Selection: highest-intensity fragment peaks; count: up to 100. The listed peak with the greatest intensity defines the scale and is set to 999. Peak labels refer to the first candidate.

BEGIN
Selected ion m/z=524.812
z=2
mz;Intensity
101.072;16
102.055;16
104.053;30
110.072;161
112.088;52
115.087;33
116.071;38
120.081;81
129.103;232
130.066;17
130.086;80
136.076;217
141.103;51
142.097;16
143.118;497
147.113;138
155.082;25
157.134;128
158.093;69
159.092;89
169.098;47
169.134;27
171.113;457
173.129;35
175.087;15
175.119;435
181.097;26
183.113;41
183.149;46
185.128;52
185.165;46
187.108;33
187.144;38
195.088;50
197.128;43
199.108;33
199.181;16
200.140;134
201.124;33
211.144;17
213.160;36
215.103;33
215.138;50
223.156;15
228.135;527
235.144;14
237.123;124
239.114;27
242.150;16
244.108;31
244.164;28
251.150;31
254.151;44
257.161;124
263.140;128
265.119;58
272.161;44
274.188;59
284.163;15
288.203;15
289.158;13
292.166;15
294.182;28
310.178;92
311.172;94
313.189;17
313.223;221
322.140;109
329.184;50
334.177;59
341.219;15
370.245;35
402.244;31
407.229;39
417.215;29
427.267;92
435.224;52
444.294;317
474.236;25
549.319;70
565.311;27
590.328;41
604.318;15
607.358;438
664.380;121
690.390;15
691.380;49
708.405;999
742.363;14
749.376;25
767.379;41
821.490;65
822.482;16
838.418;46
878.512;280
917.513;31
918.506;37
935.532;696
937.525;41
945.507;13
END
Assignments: y1+ +R = 175.12 | y2+ +V = 274.19 | y4+ +GL = 444.29 | y5+ +Y = 607.36 | y6+ +T = 708.41 | y7+ +I = 821.49 | y8+ +G = 878.51 | y9+ +G = 935.53 | b2+ +LG = 171.11 | b3+ +G = 228.14 | b4+ +I = 341.22 | y1-NH3+ = 158.09 | y2-NH3+ = 257.16 | y3-NH3+ = 370.25 | y4-NH3+ = 427.27 | y5-NH3+ = 590.33 | y6-H2O+ = 690.39 | y6-NH3+ = 691.38 | y7-H2O++ = 402.24 | y9-NH3+ = 918.51 | a2+ = 143.12 | a3+ = 200.14 | a4+ = 313.22 | int. LV-CO = 185.17 | int. IT-CO = 187.14 | int. IT-H2O = 197.13 | int. LV = 213.16 | int. IT = 215.14 | int. TY-CO = 237.12 | int. GIT-H2O = 254.15 | int. TY = 265.12 | int. GIT = 272.16 | int. TYG = 322.14 | int. GGIT = 329.18 | int. YGL = 334.18 | int. GITY = 435.22 | imm R-NH3 = 112.09 | imm Y = 136.08
Best candidate: LGGITYGLVR
Conf.: 99%
Could also be: -
Mods: none; Formula: C48H81N13O13; Monoisotopic mass: 1047.6077 Da; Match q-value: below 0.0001; Protein match: Flavoprotein oxygenase (NCU00236, Q7RZX5); Residues: 323-332; Species: Neurospora crassa; Order not shown by the fragments: G7-L8

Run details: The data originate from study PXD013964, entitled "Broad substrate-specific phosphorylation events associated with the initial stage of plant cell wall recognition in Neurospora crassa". The specimen is from Neurospora crassa. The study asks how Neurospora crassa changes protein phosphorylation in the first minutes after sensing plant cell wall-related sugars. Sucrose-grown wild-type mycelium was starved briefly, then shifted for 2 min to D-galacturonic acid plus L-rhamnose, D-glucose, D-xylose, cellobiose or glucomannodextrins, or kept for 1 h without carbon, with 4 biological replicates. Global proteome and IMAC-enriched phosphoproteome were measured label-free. The sample: strain: FGSC 2489; genotype: wild type; medium: Vogel's salts, pre-grown on 2% sucrose; treatment: D-galacturonic acid + L-rhamnose; dose: 1 mM each; time: 2 minute. The peptides come from proteins digested with trypsin. The spectra were recorded on Q Exactive.